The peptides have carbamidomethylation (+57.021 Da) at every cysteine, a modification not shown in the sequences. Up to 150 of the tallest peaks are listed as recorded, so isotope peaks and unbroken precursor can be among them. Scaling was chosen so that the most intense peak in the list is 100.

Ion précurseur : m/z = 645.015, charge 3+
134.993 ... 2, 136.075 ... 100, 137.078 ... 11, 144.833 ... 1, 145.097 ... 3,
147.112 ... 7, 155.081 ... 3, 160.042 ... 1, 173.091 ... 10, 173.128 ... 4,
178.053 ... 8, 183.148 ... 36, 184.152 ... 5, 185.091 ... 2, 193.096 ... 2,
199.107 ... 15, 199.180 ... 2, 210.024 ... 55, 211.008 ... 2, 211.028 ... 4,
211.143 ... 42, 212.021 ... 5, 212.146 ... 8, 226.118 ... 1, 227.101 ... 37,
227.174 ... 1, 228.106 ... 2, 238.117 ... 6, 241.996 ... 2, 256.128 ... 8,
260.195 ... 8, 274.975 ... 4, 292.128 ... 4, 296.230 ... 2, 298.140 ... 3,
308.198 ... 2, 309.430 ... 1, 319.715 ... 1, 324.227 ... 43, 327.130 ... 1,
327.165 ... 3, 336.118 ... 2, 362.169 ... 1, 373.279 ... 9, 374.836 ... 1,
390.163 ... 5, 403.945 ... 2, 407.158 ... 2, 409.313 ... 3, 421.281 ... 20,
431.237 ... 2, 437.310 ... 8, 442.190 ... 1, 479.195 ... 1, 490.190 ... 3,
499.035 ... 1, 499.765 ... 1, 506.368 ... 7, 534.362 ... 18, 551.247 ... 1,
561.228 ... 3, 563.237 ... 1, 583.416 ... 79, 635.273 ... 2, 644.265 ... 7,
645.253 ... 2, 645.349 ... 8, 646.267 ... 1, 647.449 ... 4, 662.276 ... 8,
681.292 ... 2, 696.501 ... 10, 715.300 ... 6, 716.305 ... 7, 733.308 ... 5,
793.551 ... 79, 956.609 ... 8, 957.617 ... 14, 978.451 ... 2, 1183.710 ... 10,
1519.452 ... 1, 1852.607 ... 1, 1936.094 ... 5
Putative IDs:
1) ATTADGYAPEYPLPLIIK - 90%
Calculated monoisotopic mass: 1932.0244 Da
Cleavages seen: 8 of 17
From protein: Desmocollin-1 (DSC1, Q08554)
Measured neutral mass: 1932.023 Da
Stretches of unproven order: A1-T2, T3-E10, P14-L15
What each peak is: y1 = 147.112 | y2 = 260.195 | y3 = 373.279 | y5 = 583.416 | y6 = 696.501 | y7 = 793.551 | y8 = 956.609 | b2 = 173.091 | b2-18 = 155.081 | b3-18 = 256.128 | b4-18 = 327.165 | b5-18 = 442.190 | b7-18 = 662.276 | b8-18 = 733.308 | a2 = 145.097 | int(PL-28) = 183.148 | int(PE-28) = 199.107 | int(LI-28) = 199.180 | int(PL) = 211.143 | int(PE) = 227.101 | int(LI) = 227.174 | int(GYA) = 292.128 | int(APE) = 298.140 | int(PLP) = 308.198 | int(LPL) = 324.227 | int(DGY) = 336.118 | int(PEY) = 390.163 | int(PLPL) = 421.281 | int(LPLI) = 437.310 | int(PLPLI) = 534.362 | int(PLPLII) = 647.449 | imm Y = 136.075 | imm Y isotope = 137.078 | int(PL-28) isotope = 184.152 | int(PL) isotope = 212.146 | int(PE) isotope = 228.106

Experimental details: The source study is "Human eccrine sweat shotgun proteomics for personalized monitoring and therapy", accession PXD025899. This sample is of Homo sapiens origin. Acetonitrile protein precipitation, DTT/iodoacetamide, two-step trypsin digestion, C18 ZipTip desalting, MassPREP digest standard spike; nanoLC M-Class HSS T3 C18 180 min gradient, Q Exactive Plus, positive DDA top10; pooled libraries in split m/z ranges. Enzymatic digestion was performed using trypsin. MS instrument: Q Exactive Plus. Peaks come from MaxQuant's processed lists, in which most multiply charged fragments are given as 1+.